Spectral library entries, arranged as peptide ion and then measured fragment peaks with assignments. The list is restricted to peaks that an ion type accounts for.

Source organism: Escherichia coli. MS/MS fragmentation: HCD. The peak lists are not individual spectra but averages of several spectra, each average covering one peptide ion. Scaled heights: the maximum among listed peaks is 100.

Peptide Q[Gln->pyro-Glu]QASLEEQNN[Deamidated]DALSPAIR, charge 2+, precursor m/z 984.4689
<175.119, 30> = y1
<240.098, 36> = b2
<243.133, 11> = internal LE
<311.135, 30> = b3
<380.157, 72> = b4-18
<398.168, 28> = b4
<456.293, 100> = y4
<493.241, 32> = b5-18
<543.326, 83> = y5
<640.293, 13> = b6
<656.410, 14> = y6
<727.445, 36> = y7
<842.472, 17> = y8
<957.503, 21> = y9
<1071.545, 27> = y10
<1182.579, 11> = y11-17
<1328.638, 23> = y12
<1457.684, 16> = y13
Chance of being right: 0.95

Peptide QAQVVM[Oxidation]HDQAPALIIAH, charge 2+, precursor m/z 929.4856
<101.071, 13> = a1
<110.071, 40> = imm H
<156.077, 100> = y1
<172.108, 6> = a2
<200.103, 13> = b2
<209.104, 11> = y2-18
<227.114, 50> = y2
<244.093, 22> = internal DQ
<282.181, 13> = internal PAL
<310.151, 7> = b3-18
<311.135, 21> = b3-17
<328.161, 22> = b3
<340.198, 16> = y3
<395.266, 7> = internal PALI
<410.203, 9> = b4-17
<427.230, 9> = b4
<452.189, 6> = internal HDQA
<453.283, 6> = y4
<553.757, 7> = b10-18^2
<562.762, 6> = b10^2
<637.802, 6> = b12-18^2
<734.459, 6> = y7
<1060.520, 6> = b10-64
<1107.490, 10> = b10-17
<1124.517, 7> = b10
Chance of being right: 0.99